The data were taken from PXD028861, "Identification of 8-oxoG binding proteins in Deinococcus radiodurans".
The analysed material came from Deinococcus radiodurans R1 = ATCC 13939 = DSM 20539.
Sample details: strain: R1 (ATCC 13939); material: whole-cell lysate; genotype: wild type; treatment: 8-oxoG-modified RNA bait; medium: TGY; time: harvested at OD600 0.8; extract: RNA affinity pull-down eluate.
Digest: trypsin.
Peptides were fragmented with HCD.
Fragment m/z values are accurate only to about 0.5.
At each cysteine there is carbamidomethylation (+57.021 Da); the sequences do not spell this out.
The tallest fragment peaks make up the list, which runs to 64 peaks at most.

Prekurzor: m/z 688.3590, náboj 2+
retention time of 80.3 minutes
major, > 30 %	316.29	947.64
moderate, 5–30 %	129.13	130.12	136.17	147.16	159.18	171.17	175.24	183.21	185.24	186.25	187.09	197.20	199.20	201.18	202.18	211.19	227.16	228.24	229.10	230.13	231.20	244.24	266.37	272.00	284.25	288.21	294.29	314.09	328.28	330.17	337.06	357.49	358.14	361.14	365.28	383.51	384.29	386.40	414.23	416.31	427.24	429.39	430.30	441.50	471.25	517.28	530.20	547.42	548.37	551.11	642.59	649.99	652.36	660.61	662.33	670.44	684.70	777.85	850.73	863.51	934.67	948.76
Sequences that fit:
* ADELPTVVQEFK - almost certain, 99%
Modifications: none
Monoisotopic mass: 1374.7031 Da
Precursor error: +0.3 ppm
Explained intensity: 32%
Bond coverage: 6 of 11
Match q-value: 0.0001
Protein's organism: Deinococcus radiodurans
Measured neutral mass: 1374.703 Da
Residues whose order the peaks leave open: A1-D2, T6-E10
Identified fragments: 129.13 [y1-H2O], 147.16 [y1], 159.18 [a2], 187.09 [b2], 288.21 [a3], 294.29 [y2], 316.29 [b3], 429.39 [b4], 850.73 [y7], 947.64 [y8], 948.76 [y8 13C]